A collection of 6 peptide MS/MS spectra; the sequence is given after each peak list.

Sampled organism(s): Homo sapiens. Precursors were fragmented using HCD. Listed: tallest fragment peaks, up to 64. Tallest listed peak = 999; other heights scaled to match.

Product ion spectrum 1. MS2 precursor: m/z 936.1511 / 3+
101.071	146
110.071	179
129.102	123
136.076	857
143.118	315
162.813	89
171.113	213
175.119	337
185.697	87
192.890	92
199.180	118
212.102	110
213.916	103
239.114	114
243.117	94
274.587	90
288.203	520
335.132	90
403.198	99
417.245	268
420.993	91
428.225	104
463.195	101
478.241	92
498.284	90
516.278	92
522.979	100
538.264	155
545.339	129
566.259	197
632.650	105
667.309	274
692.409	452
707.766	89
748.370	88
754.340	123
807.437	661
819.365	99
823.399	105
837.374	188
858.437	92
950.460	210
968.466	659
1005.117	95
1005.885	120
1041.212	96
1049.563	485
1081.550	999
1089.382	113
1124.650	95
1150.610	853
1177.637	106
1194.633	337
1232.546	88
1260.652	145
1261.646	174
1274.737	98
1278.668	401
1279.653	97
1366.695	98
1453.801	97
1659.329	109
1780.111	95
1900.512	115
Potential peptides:
1) GLEEHTSTLLLNGYQTLEDFKELR | confident, 99%
Modified residues: none | Error: +4.6 ppm | From protein: SAM and SH3 domain-containing protein 3 (SASH3, O75995) | Protein's organism: Homo sapiens | Observed mass: 2805.431 Da | Order not shown by the fragments: G1-L2, E3-H5, T8-L9, N12-Y14, L17-E18
Peak assignments: immonium Q at 101.071, immonium H at 110.071, immonium Y at 136.076, a2 at 143.118, b2 at 171.113, y1 at 175.119, internal HT at 239.114, y2 at 288.203, y3 at 417.245, internal NGYQ at 463.195, y8-H2O^2+ at 516.278, a5 at 538.264, y4 at 545.339, b5 at 566.259, b6 at 667.309, y5 at 692.409, b7 at 754.340, y6 at 807.437, b8-H2O at 837.374, b9-H2O at 950.460, b9 at 968.466, y8 at 1049.563, b10 at 1081.550, y9 at 1150.610, b11 at 1194.633, y10-H2O at 1260.652, y10-NH3 at 1261.646, y10 at 1278.668, y23-NH3^2+ at 1366.695

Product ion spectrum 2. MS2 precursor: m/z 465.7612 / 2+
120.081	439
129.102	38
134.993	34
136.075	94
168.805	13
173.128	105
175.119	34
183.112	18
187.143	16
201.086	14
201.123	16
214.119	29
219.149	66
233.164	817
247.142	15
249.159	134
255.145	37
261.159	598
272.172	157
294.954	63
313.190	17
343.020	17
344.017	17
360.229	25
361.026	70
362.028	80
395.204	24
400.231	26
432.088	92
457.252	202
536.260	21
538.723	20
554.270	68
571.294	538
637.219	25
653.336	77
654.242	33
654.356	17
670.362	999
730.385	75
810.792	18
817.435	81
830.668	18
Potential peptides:
1) LFVNGQPR | confident, 99%
Modified residues: none | Error: -0.5 ppm | From protein: Protein TFG (TFG, Q92734) | Protein's organism: Homo sapiens | Observed mass: 929.508 Da | Order not shown by the fragments: none
Peak assignments: immonium F at 120.081, y1 at 175.119, internal VN at 214.119, internal FV-CO at 219.149, a2 at 233.164, internal FV at 247.142, y2-NH3 at 255.145, b2 at 261.159, y2 at 272.172, b3 at 360.229, y3 at 400.231, y4 at 457.252, y5-NH3 at 554.270, y5 at 571.294, y6-NH3 at 653.336, y6 at 670.362, y7 at 817.435

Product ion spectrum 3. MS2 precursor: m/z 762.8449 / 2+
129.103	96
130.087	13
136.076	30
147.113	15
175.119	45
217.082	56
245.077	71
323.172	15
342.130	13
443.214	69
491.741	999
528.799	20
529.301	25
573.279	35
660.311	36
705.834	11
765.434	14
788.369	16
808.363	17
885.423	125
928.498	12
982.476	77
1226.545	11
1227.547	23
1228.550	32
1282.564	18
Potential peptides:
1) [Acetyl]-QQDEPPQSPWDR | probable, 90%
Modified residues: acetylation on the N-terminus | Error: +7.3 ppm | From protein: Apolipoprotein A-I (APOA1, P02647) | Protein's organism: Homo sapiens | Observed mass: 1523.675 Da | Order not shown by the fragments: Q1-Q2, D3-E4, P9-D11
Peak assignments: y1 at 175.119, internal DE-CO at 217.082, internal DE at 245.077, internal PPQ at 323.172, internal DEP at 342.130, y7^2+ at 443.214, y8^2+ at 491.741, y4 at 573.279, y5 at 660.311, y6 at 788.369, y7 at 885.423, y8 at 982.476, y10 at 1226.545

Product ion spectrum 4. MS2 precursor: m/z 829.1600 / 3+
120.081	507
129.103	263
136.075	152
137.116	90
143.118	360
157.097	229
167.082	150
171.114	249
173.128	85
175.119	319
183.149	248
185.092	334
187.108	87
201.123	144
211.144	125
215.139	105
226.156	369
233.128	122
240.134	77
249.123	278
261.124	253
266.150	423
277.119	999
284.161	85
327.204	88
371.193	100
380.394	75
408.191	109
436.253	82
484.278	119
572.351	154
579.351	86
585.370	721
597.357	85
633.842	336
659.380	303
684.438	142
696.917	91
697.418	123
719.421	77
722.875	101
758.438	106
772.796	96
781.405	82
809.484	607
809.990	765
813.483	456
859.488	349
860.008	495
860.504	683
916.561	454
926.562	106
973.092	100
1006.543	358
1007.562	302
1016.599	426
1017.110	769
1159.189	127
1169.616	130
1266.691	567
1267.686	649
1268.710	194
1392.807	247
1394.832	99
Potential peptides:
1) VAPSVSLLTPKPLQQLEVPLISR | confident, 99%
Modified residues: none | Error: -3.9 ppm | From protein: Prostasin (PRSS8, Q16651) | Protein's organism: Homo sapiens | Observed mass: 2484.458 Da | Order not shown by the fragments: V1-A2, P3-V5, P10-K11, P12-Q15, P19-S22
Peak assignments: a2 at 143.118, b2 at 171.114, y1 at 175.119, internal PSV-H2O at 266.150, internal PSV at 284.161, internal TPK at 327.204, internal QLE at 371.193, b5-H2O at 436.253, internal PSVSL at 484.278, y5 at 585.370, internal PSVSLL at 597.357, y6 at 684.438, y12^2+ at 696.917, y12^2+ isotope at 697.418, y14^2+ at 809.484, y14^2+ isotope at 809.990, y7 at 813.483, y15^2+ at 860.008, y15^2+ isotope at 860.504, y16^2+ at 916.561, y8 at 926.562, y17^2+ at 973.092, y18^2+ at 1016.599, y12 at 1392.807

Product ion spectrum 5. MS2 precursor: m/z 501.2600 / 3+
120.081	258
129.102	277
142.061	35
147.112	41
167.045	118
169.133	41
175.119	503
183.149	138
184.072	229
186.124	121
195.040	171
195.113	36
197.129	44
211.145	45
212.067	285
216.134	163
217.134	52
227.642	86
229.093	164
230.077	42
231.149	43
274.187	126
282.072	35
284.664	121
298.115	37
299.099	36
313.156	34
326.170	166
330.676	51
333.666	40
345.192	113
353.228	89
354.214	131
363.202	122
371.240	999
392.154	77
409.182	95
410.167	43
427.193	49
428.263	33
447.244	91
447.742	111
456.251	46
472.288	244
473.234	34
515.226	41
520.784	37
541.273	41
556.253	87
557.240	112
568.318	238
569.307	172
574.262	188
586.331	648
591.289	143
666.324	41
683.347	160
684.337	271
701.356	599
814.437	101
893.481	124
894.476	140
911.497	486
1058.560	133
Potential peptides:
1) NNSKFPLDNTPVR | probable, 90%
Modified residues: none | Error: -6.9 ppm | From protein: E3 ubiquitin-protein ligase CCNB1IP1 (CCNB1IP1, Q9NPC3) | Protein's organism: Homo sapiens | Observed mass: 1500.758 Da | Order not shown by the fragments: S3-K4
Peak assignments: immonium F at 120.081, internal PV-CO at 169.133, y1 at 175.119, internal PL-CO at 183.149, y3^2+ at 186.124, internal PV at 197.129, internal PL at 211.145, b2-NH3 at 212.067, internal SK at 216.134, y4-H2O^2+ at 227.642, b2 at 229.093, internal DN at 230.077, y2 at 274.187, y5-H2O^2+ at 284.664, b3-H2O at 298.115, b3-NH3 at 299.099, internal PLD at 326.170, internal SKF-H2O at 345.192, y3-H2O at 353.228, y3-NH3 at 354.214, internal SKF at 363.202, y3 at 371.240, b4-NH3 at 427.193, y8-H2O^2+ at 447.244, y8-NH3^2+ at 447.742, y8^2+ at 456.251, y4 at 472.288, y9-H2O^2+ at 520.784, y5-H2O at 568.318, y5-NH3 at 569.307, b5-NH3 at 574.262, y5 at 586.331, b5 at 591.289, y6-H2O at 683.347, y6-NH3 at 684.337, y6 at 701.356, y7 at 814.437, y8-H2O at 893.481, y8-NH3 at 894.476, y8 at 911.497, y9 at 1058.560

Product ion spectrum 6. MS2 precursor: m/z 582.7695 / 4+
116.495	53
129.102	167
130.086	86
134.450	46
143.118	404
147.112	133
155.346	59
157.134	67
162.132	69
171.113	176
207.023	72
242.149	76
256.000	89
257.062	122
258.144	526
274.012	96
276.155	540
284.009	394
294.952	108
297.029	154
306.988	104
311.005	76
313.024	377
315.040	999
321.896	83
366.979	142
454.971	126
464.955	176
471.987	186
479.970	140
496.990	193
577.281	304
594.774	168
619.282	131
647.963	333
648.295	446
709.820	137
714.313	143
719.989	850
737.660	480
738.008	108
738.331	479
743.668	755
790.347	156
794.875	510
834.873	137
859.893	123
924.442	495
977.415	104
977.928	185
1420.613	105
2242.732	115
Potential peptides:
1) VATDSHEGLTENREPDSVDEK | probable, 90%
Modified residues: none | Error: -1.0 ppm | From protein: DNA polymerase iota (POLI, Q9UNA4) | Protein's organism: Homo sapiens | Observed mass: 2327.049 Da | Order not shown by the fragments: T3-D4, S5-E7, G8-L9, T10-E11, N12-D16, S17-D19
Peak assignments: y1-H2O at 129.102, y1-NH3 at 130.086, a2 at 143.118, y1 at 147.112, b2 at 171.113, y2-H2O at 258.144, y2 at 276.155, y5 at 577.281, y10^2+ at 594.774, y17^3+ at 647.963, y17^3+ isotope at 648.295, y12^2+ at 709.820, y19^3+ at 719.989, y20^3+ at 743.668, y14^2+ at 794.875